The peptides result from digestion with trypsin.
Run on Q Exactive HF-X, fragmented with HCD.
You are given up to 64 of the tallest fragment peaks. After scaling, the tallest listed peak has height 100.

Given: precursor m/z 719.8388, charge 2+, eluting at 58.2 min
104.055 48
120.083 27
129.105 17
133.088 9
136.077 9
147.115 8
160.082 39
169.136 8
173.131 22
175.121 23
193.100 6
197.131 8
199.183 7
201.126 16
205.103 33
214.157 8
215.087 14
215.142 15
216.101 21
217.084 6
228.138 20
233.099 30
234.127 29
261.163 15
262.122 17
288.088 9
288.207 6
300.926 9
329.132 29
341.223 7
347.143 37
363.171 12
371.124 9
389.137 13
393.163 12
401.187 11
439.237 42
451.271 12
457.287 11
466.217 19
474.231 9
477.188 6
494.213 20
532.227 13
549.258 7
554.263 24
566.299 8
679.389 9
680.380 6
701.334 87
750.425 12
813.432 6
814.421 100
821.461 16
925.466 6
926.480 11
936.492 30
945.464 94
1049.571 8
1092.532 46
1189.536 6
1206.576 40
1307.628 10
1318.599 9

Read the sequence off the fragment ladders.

A neutral mass of 1437.663 Da follows from the precursor at m/z 719.8388 with charge 2+.

y ladder as read from the C-terminus, with water plus a proton (19.018) as the base:
y1 175.121: +156.103 = R
y3 439.237: +264.116 = a gap that fits T + Y (order open)
y4 554.263: +115.026 = D
y5 701.334: +147.071 = F
y6 814.421: +113.087 = L/I
y7 945.464: +131.043 = M
y8 1092.532: +147.068 = F
y9 1206.576: +114.044 = N
y10 1307.628: +101.052 = T
Mass difference, last y ion to MH+: 131.04 = M

b-ion series, N-terminus onward, starting at 1.007 (a proton):
b2 233.099: +232.092 = a gap that fits M + T (order open)
b3 347.143: +114.044 = N
b4 494.213: +147.070 = F

These steps get as far as MTNFMLFD[264.116]R, leaving the gaps open. Mass does not tell L from I, so L stands for either.

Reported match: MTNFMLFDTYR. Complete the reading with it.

264.116 Da is TY, whose residues add up to 264.111.
Calculated mass 1437.642 Da; observed 1437.663 Da.

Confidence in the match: 0.99
What each peak is: 104.055 is imm. M, 120.083 is imm. F, 136.077 is imm. Y, 175.121 is y1, 205.103 is a2, 215.087 is b2-H2O, 216.101 is internal TN, 217.084 is internal DT, 233.099 is b2, 234.127 is internal NF-CO, 261.163 is internal LF, 262.122 is internal NF, 329.132 is b3-H2O, 347.143 is b3, 363.171 is internal TNF, 393.163 is internal NFM, 439.237 is y3, 466.217 is a4, 477.188 is b4-NH3, 494.213 is b4, 554.263 is y4, 701.334 is y5, 814.421 is y6, 945.464 is y7, 1092.532 is y8, 1206.576 is y9, 1307.628 is y10